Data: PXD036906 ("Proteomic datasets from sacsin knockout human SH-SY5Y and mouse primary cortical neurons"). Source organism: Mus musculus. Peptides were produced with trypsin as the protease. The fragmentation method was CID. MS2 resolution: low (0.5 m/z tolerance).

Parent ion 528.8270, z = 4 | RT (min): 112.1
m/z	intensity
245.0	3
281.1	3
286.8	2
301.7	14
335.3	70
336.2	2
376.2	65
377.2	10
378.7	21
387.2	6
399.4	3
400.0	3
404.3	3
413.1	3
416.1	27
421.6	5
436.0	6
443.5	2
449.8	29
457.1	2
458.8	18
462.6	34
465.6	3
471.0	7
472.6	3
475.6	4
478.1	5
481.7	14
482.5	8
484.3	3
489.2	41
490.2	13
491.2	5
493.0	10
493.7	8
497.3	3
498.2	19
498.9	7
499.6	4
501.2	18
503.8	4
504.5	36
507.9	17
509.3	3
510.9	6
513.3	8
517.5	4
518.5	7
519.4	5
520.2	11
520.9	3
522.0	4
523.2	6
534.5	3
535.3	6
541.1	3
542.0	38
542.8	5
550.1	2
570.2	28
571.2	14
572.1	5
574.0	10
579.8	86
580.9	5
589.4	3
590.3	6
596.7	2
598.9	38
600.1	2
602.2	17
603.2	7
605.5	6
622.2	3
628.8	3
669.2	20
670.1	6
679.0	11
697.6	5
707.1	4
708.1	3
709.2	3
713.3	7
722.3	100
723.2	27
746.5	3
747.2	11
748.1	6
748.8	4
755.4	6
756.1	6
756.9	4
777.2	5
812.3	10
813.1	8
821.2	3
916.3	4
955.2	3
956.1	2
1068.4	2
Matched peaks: y1 = 376.2, y2 = 489.2, y3 = 602.2, y3++ = 301.7, y9++ = 598.9, y10++ = 679.0, y11++ = 722.3, b2 = 457.1, b3 = 570.2, b4 = 669.2, b4++ = 335.3, b5++ = 378.7, b6 = 916.3, b6++ = 458.8, b13++ = 812.3, b7-H2O++ = 498.2, a3 = 542.0, y1 isotope = 377.2, y2 isotope = 490.2, b3 isotope = 571.2, y3 isotope = 603.2, b4 isotope = 670.1
Candidate peptides:
1) [TMT6plex]-LNIVSC[Carbamidomethyl]PPVTTVLIK[TMT6plex]	0.99
Theoretical neutral mass: 2111.2794 Da
Share of listed intensity explained: 48%
Bond coverage: 8 of 14
Protein match: Amyloid-beta A4 precursor protein-binding family A member 2 (Apba2, P98084)
Protein's organism: Mus musculus
Neutral mass: 2111.279 Da